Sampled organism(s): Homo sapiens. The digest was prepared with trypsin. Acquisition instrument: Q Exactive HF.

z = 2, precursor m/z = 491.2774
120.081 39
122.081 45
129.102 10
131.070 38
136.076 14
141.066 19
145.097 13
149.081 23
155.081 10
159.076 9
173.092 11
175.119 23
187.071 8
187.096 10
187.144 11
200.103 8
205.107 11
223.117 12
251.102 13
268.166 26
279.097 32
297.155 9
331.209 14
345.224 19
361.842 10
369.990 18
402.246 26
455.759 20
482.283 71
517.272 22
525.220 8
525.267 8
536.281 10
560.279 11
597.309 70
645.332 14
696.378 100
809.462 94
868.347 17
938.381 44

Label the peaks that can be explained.
175.12 -> y1, 345.22 -> y3, 482.28 -> y4, 597.31 -> y5, 696.38 -> y6, 809.46 -> y7, 455.76 -> y8++, 173.09 -> b2, 155.08 -> b2-H2O, 268.17 -> b3-H2O, 145.10 -> a2

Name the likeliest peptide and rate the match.
1. ATLVDHGIR: 0.99

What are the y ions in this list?
y1, y3, y4, y5, y6, y7 and y8.

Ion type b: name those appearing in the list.
b2.

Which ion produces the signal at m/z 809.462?
The signal at m/z 809.462 corresponds to y7, namely the last 7 residues (LVDHGIR), charge 1+.